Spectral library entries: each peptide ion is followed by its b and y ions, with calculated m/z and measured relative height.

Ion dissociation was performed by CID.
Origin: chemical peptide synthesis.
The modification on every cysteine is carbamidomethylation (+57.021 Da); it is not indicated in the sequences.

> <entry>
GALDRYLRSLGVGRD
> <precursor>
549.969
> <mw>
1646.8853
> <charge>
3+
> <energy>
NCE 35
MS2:
(1358.754, 1) = b13+;
(1301.732, 1) = b12+;
(1202.664, 1) = b11+;
(1135.622, 1) = y10+;
(1032.558, 1) = b9+;
(972.559, 1) = y9+;
(945.526, 1) = b8+;
(859.474, 1) = y8+;
(795.939, 1) = y14++;
(789.425, 15) = b7+;
(760.421, 1) = y13++;
(757.931, 4) = b14++;
(703.373, 58) = y7+;
(679.881, 50) = b13++;
(676.341, 10) = b6+;
(651.370, 29) = b12++;
(646.365, 2) = y11++;
(616.341, 39) = y6+;
(601.836, 32) = b11++;
(573.325, 9) = b10++;
(568.315, 25) = y10++;
(516.783, 15) = b9++;
(513.278, 17) = b5+;
(503.257, 100) = y5+;
(486.783, 13) = y9++;
(473.267, 51) = b8++;
(446.236, 13) = y4+;
(430.241, 12) = y8++;
(357.177, 3) = b4+;
(352.190, 1) = y7++;
(347.167, 9) = y3+;
(338.674, 3) = b6++;
(308.674, 1) = y6++;
(290.146, 1) = y2+;
(257.143, 1) = b5++;
(242.150, 2) = b3+;
(223.622, 1) = y4++;
(174.087, 1) = y3++
//

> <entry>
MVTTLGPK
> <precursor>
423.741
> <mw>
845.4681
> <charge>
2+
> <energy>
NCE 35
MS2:
(715.435, 17) = y7+;
(700.370, 1) = b7+;
(616.366, 100) = y6+;
(603.317, 1) = b6+;
(546.296, 1) = b5+;
(515.319, 5) = y5+;
(433.212, 1) = b4+;
(414.271, 1) = y4+;
(358.221, 1) = y7++;
(332.164, 3) = b3+;
(308.687, 1) = y6++;
(301.187, 4) = y3+;
(258.163, 1) = y5++;
(244.166, 1) = y2+;
(231.116, 32) = b2+;
(147.113, 1) = y1+
//

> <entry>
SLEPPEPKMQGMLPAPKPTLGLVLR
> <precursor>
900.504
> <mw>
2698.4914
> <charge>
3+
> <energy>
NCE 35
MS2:
(1831.944, 1) = b17+;
(1691.004, 2) = y16+;
(1606.797, 8) = b15+;
(1562.945, 1) = y15+;
(1535.760, 1) = b14+;
(1505.924, 1) = y14+;
(1438.707, 24) = b13+;
(1374.883, 2) = y13+;
(1325.623, 11) = b12+;
(1306.737, 2) = y24++;
(1261.799, 56) = y12+;
(1206.655, 5) = b23++;
(1194.582, 5) = b11+;
(1185.674, 100) = y22++;
(1164.746, 10) = y11+;
(1157.121, 7) = b22++;
(1137.561, 65) = b10+;
(1137.147, 65) = y21++;
(1100.579, 9) = b21++;
(1093.709, 55) = y10+;
(1088.621, 13) = y20++;
(1024.100, 41) = y19++;
(1015.526, 6) = b19++;
(1009.502, 5) = b9+;
(996.656, 18) = y9+;
(975.573, 4) = y18++;
(916.476, 7) = b17++;
(911.526, 11) = y17++;
(878.462, 13) = b8+;
(868.561, 93) = y8+;
(852.428, 3) = b16++;
(803.902, 8) = b15++;
(771.509, 8) = y7+;
(768.383, 10) = b14++;
(753.465, 7) = y14++;
(750.367, 8) = b7+;
(719.857, 9) = b13++;
(687.945, 22) = y13++;
(670.461, 7) = y6+;
(663.315, 8) = b12++;
(653.314, 14) = b6+;
(631.403, 81) = y12++;
(597.795, 6) = b11++;
(582.877, 5) = y11++;
(569.284, 3) = b10++;
(557.377, 7) = y5+;
(547.358, 29) = y10++;
(524.271, 4) = b5+;
(505.255, 3) = b9++;
(500.355, 3) = y4+;
(498.832, 3) = y9++;
(434.784, 6) = y8++;
(427.219, 4) = b4+;
(387.271, 3) = y3+;
(386.258, 1) = y7++;
(335.734, 1) = y6++;
(330.166, 2) = b3+;
(288.203, 1) = y2+;
(279.192, 1) = y5++
//

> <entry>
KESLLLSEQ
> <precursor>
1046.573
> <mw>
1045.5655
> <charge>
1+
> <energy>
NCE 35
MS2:
(918.478, 10) = y8+;
(900.504, 100) = b8+;
(789.435, 4) = y7+;
(771.461, 33) = b7+;
(702.403, 3) = y6+;
(684.429, 65) = b6+;
(589.319, 5) = y5+;
(571.345, 22) = b5+;
(476.235, 3) = y4+;
(458.261, 6) = b4+;
(363.151, 2) = y3+;
(345.177, 2) = b3+
//

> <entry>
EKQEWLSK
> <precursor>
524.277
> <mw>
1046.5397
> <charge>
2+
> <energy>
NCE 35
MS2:
(918.504, 6) = y7+;
(901.441, 11) = b7+;
(814.409, 1) = b6+;
(790.409, 9) = y6+;
(701.325, 1) = b5+;
(662.351, 3) = y5+;
(533.308, 3) = y4+;
(515.246, 100) = b4+;
(459.756, 4) = y7++;
(451.224, 2) = b7++;
(386.203, 2) = b3+;
(351.166, 1) = b5++;
(347.229, 3) = y3+;
(267.158, 1) = y4++;
(258.145, 1) = b2+;
(258.127, 1) = b4++;
(234.145, 2) = y2+;
(147.113, 1) = y1+
//

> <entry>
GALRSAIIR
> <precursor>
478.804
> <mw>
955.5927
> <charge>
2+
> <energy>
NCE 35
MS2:
(899.578, 1) = y8+;
(828.541, 4) = y7+;
(782.488, 100) = b8+;
(715.457, 2) = y6+;
(669.404, 89) = b7+;
(559.356, 84) = y5+;
(556.320, 11) = b6+;
(485.283, 5) = b5+;
(472.324, 24) = y4+;
(450.293, 43) = y8++;
(414.774, 12) = y7++;
(401.287, 14) = y3+;
(398.251, 24) = b4+;
(391.748, 2) = b8++;
(358.232, 6) = y6++;
(335.206, 1) = b7++;
(288.203, 12) = y2+;
(280.182, 1) = y5++;
(278.664, 2) = b6++;
(243.145, 5) = b5++;
(242.150, 6) = b3+;
(175.119, 56) = y1+
//

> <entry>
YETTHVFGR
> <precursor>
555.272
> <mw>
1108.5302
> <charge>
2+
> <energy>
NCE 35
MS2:
(946.474, 5) = y8+;
(935.426, 3) = b8+;
(878.404, 10) = b7+;
(817.432, 100) = y7+;
(731.336, 32) = b6+;
(716.384, 46) = y6+;
(632.267, 17) = b5+;
(615.336, 75) = y5+;
(495.209, 2) = b4+;
(478.277, 71) = y4+;
(473.741, 21) = y8++;
(468.217, 1) = b8++;
(439.706, 3) = b7++;
(409.219, 88) = y7++;
(394.161, 9) = b3+;
(379.209, 69) = y3+;
(366.172, 1) = b6++;
(358.696, 11) = y6++;
(308.172, 32) = y5++;
(293.113, 37) = b2+;
(239.642, 2) = y4++;
(232.140, 12) = y2+;
(175.119, 3) = y1+
//

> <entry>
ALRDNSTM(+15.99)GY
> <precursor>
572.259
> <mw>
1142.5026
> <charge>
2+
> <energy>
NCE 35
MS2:
(1072.473, 1) = y9+;
(962.436, 18) = b9+;
(959.389, 15) = y8+;
(905.415, 100) = b8+;
(803.288, 12) = y7+;
(758.379, 54) = b7+;
(688.261, 6) = y6+;
(657.331, 25) = b6+;
(574.218, 1) = y5+;
(536.740, 6) = y9++;
(487.186, 18) = y4+;
(481.722, 42) = b9++;
(480.198, 2) = y8++;
(456.257, 12) = b4+;
(453.211, 28) = b8++;
(386.138, 47) = y3+;
(379.693, 1) = b7++;
(341.230, 22) = b3+;
(329.169, 1) = b6++;
(239.103, 46) = y2+;
(185.128, 3) = b2+;
(182.081, 11) = y1+
//

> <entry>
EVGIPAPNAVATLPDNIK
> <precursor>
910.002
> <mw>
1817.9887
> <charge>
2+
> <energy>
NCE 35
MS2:
(1672.891, 1) = b17+;
(1590.885, 1) = y16+;
(1559.806, 1) = b16+;
(1445.763, 1) = b15+;
(1420.779, 100) = y14+;
(1323.727, 3) = y13+;
(1252.690, 26) = y12+;
(1233.684, 11) = b13+;
(1155.637, 1) = y11+;
(1120.600, 3) = b12+;
(1041.594, 2) = y10+;
(1019.552, 2) = b11+;
(970.557, 4) = y9+;
(948.515, 4) = b10+;
(871.488, 15) = y8+;
(849.446, 1) = b9+;
(845.480, 1) = y17++;
(800.451, 7) = y7+;
(795.946, 5) = y16++;
(778.409, 1) = b8+;
(767.435, 3) = y15++;
(710.893, 84) = y14++;
(699.404, 6) = y6+;
(664.366, 1) = b7+;
(662.367, 1) = y13++;
(626.848, 13) = y12++;
(586.320, 22) = y5+;
(567.314, 3) = b6+;
(521.301, 1) = y10++;
(496.277, 1) = b5+;
(489.267, 1) = y4+;
(399.224, 7) = b4+;
(374.240, 1) = y3+;
(286.140, 2) = b3+;
(260.197, 1) = y2+
//